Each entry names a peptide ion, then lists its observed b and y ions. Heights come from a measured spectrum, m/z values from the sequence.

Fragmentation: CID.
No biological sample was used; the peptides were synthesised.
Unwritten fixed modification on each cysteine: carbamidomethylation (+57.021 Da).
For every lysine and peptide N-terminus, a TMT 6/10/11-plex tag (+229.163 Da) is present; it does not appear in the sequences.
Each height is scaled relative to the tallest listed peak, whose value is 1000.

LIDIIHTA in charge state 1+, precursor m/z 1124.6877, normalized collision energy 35
797.53	1000 = b_5
571.37	620 = b_3
934.59	620 = b_6
684.45	580 = b_4
1035.64	460 = b_7
456.34	40 = b_2
343.25	30 = b_1
669.36	30 = y_6
782.44	20 = y_7

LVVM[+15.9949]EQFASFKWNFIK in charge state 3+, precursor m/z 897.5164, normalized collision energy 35
878.00	1000 = b_11++
376.28	667 = y_1
750.47	667 = y_4
764.46	667 = y_8++
873.51	667 = y_10++
937.54	667 = y_11++
1125.11	667 = y_14++
1158.14	667 = b_15++
442.32	333 = b_2
541.39	333 = b_3
799.98	333 = y_9++
936.55	333 = y_5
971.04	333 = b_12++
1002.06	333 = y_12++
1075.58	333 = y_13++
1092.60	333 = b_7
1101.59	333 = b_14++
1174.65	333 = y_15++

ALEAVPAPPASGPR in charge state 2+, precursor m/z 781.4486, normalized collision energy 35
849.46	1000 = y_9
713.44	590 = b_5
614.37	450 = b_4
543.33	220 = b_3
1019.56	170 = y_11
948.53	130 = y_10
681.37	100 = y_7
881.53	90 = b_7
1148.61	90 = y_12
414.29	80 = b_2
1261.69	70 = y_13
301.21	60 = b_1
752.40	20 = y_8
810.49	20 = b_6
584.32	10 = y_6

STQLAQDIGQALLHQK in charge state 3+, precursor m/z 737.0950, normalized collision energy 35
641.39	1000 = y_3
504.33	631 = y_2
973.52	579 = b_7
754.48	404 = y_4
376.28	351 = y_1
917.50	351 = b_15++
659.39	333 = b_4
867.56	228 = y_5
1086.60	193 = b_8
546.31	158 = b_3
858.49	158 = b_6
938.60	158 = y_6
853.48	140 = b_14++
1123.68	140 = y_8
1568.88	123 = b_13
377.74	105 = y_4++
730.43	88 = b_5
1143.62	88 = b_9
1455.80	88 = b_12
469.80	70 = y_6++
1342.72	70 = b_11
1271.68	53 = b_10
676.40	35 = y_10++
775.95	35 = y_12++
832.49	35 = y_13++
418.25	18 = b_2
1066.66	18 = y_7

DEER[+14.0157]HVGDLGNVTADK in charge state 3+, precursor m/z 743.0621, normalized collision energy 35
591.29	1000 = b_8++
926.46	560 = b_15++
1046.60	510 = y_8
663.39	390 = y_4
376.28	340 = y_1
782.90	320 = b_12++
733.37	220 = b_11++
877.47	190 = y_14++
933.52	160 = y_7
562.34	150 = y_3
647.83	140 = b_9++
941.99	140 = y_15++
491.30	130 = y_2
812.95	120 = y_13++
345.20	110 = b_1
868.94	110 = b_14++
474.24	100 = b_2
762.46	90 = y_5
603.28	80 = b_3
676.34	70 = b_10++
727.89	70 = y_12++
505.27	60 = b_6++
833.42	60 = b_13++
1181.57	60 = b_8
876.50	50 = y_6
387.20	40 = b_4++
533.78	40 = b_7++
1218.65	40 = y_10
455.73	30 = b_5++
773.40	30 = b_4
910.46	20 = b_5
1009.53	20 = b_6
1161.63	20 = y_9
1317.72	20 = y_11
659.36	10 = y_11++
1454.78	10 = y_12